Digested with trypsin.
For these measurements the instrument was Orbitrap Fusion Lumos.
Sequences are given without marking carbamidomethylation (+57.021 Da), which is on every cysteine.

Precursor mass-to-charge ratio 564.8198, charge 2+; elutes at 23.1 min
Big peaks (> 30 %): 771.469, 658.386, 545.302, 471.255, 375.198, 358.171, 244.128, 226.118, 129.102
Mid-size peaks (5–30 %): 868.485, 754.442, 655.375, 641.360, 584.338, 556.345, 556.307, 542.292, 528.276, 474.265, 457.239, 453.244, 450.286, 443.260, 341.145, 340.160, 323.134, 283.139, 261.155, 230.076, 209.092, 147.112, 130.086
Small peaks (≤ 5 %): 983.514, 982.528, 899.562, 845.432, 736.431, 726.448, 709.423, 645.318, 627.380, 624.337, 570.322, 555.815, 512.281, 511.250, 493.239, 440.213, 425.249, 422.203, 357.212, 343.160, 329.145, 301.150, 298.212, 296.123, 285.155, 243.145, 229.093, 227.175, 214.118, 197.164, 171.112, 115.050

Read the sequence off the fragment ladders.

Precursor m/z 564.8198 at 2+ works out to 1127.625 Da neutral mass.

y series, C-terminal residue first, counted from water plus a proton (19.018):
y1 147.112: +128.094 = K
y2 261.155: +114.043 = N
y3 375.198: +114.043 = N
y4 474.265: +99.067 = V
y5 545.302: +71.037 = A
y6 658.386: +113.084 = L/I
y7 771.469: +113.083 = L/I
y8 899.562: +128.093 = K
Gap between the last y ion and the whole peptide (MH+): 229.07 = a gap that may be D + N (this step gives no order)

b series read N-terminus first; origin at a proton (1.007):
b? 115.050: +114.043 = maybe N, or G + G
b? 230.076: +115.026 = D
b? 358.171: +128.095 = K
b? 471.255: +113.084 = L/I
b? 584.338: +113.083 = L/I
b? 655.375: +71.037 = A
b? 754.442: +99.067 = V
b? 868.485: +114.043 = N
b? 982.528: +114.043 = N
Delta (MH+ - H2O - last b): 128.09 = K

Partial sequence: [114.043 Da]DKLLAVNNK. Leu and Ile weigh the same, so both are written L.

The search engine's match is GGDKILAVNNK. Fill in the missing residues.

The gap of 114.043 is GG, calculated 114.043.
The whole peptide comes to 1127.630 Da, against 1127.625 measured.

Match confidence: 99%
Annotated peaks: 147.112 is y1+, 261.155 is y2+, 375.198 is y3+, 474.265 is y4+, 545.302 is y5+, 658.386 is y6+, 771.469 is y7+, 899.562 is y8+, 450.286 is y8++, 115.050 is b2+, 230.076 is b3+, 358.171 is b4+, 471.255 is b5+, 584.338 is b6+, 655.375 is b7+, 754.442 is b8+, 868.485 is b9+, 982.528 is b10+, 129.102 is y1-H2O+, 130.086 is y1-NH3+, 243.145 is y2-H2O+, 244.128 is y2-NH3+, 457.239 is y4-NH3+, 528.276 is y5-NH3+, 641.360 is y6-NH3+, 340.160 is b4-H2O+, 341.145 is b4-NH3+, 453.244 is b5-H2O+, 736.431 is b8-H2O+, 443.260 is a5+, 556.345 is a6+, 627.380 is a7+, 726.448 is a8+, 555.815 is precursor-H2O++, 556.307 is precursor-NH3++, 171.112 is int(AV), 214.118 is int(VN), 227.175 is int(IL), 229.093 is int(NN), 285.155 is int(AVN), 298.212 is int(ILA), 301.150 is int(GDK), 357.212 is int(DKI)